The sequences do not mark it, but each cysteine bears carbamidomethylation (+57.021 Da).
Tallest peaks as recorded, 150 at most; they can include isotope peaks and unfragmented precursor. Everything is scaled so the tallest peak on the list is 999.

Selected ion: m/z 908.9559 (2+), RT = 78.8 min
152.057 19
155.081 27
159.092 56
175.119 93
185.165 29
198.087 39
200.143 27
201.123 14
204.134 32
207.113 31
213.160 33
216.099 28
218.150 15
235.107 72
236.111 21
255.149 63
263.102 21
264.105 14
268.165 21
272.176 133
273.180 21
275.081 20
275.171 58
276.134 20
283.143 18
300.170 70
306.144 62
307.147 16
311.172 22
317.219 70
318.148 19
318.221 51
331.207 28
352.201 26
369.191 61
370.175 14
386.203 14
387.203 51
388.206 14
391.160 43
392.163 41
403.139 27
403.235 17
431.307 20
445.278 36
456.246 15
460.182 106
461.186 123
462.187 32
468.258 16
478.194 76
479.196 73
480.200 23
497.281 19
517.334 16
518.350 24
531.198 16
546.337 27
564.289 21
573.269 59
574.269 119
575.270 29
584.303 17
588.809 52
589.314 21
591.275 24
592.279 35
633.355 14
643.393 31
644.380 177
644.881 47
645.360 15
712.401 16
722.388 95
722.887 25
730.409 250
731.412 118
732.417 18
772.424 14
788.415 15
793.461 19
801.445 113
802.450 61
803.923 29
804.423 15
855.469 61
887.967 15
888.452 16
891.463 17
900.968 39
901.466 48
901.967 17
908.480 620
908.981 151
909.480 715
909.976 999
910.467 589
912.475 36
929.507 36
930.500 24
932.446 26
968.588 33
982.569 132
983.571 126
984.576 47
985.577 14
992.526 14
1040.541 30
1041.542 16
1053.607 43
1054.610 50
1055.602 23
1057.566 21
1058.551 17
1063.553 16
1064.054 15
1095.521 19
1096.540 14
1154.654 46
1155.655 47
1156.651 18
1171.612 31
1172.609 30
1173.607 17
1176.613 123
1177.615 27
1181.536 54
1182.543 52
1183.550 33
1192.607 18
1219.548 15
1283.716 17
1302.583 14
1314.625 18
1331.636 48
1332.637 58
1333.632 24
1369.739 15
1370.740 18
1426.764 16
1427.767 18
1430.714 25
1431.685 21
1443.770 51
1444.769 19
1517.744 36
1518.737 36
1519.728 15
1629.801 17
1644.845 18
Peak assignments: y2 +AK = 218.15, y3 +G = 275.17, y5 +GL = 445.28, y7 +ST = 633.36, y8 +P = 730.41, y9 +A = 801.45, y10 +Q = 929.51, y11 +Q = 1057.57, y12 +N = 1171.61, y13 +C = 1331.64, y14 +V = 1430.71, y15 +S = 1517.74, b2 +WL = 300.17, b3 +S = 387.20, y2-NH3 = 201.12, y8-H2O = 712.40, y10-NH3 = 912.48, y10-H2O++ = 456.25, y11-NH3 = 1040.54, y13-NH3 = 1314.63, b3-H2O = 369.19, b4-H2O = 468.26, a2 = 272.18, internal CNQ = 403.14, internal SVCN = 461.19, internal CNQQ = 531.20, Imm-W = 159.09, a2 iso1 = 273.18, b3 iso1 = 388.21, internal SVCN iso1 = 462.19, y8 iso1 = 731.41, y8 iso2 = 732.42, y9 iso1 = 802.45, y11-NH3 iso1 = 1041.54, y12 iso1 = 1172.61, y12 iso2 = 1173.61, y13 iso1 = 1332.64, y13 iso2 = 1333.63, y15 iso1 = 1518.74, y15 iso2 = 1519.73
First choice: WLSVCNQQAPSTGLGAK (0.99)
Molecular formula: C78H125N23O25S
Precursor error: +1.9 ppm
Backbone bonds with an ion: 12 of 16
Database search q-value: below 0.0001
Protein: MmgE/PrpD family protein (SPO2095, Q5LRN0)
Protein positions: 296-312
Taxon: Ruegeria pomeroyi
Residues the ladder does not order: W1-L2, S11-T12, G13-L14, A16-K17
Likely interfering peptide: ATDTGSQTAPLEAQLGVR [z=2] - y1 = 175.12, y3 = 331.21, y6 = 643.39, y9 = 982.57, y10 = 1053.61, y11 = 1154.65, y13 = 1369.74, y14 = 1426.76

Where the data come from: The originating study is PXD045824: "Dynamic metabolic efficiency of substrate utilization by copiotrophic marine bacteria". Species in the dataset: Alteromonas macleodii and Ruegeria pomeroyi DSS-3. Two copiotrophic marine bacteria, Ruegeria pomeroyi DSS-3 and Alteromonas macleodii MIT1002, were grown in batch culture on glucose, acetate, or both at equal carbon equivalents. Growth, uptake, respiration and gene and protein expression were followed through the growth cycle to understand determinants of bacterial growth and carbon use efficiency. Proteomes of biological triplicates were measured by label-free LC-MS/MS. Sample conditions: strain: DSS-3; material: cells; medium: glucose + acetate. Proteolysis: trypsin. The measurements were made on Orbitrap Fusion.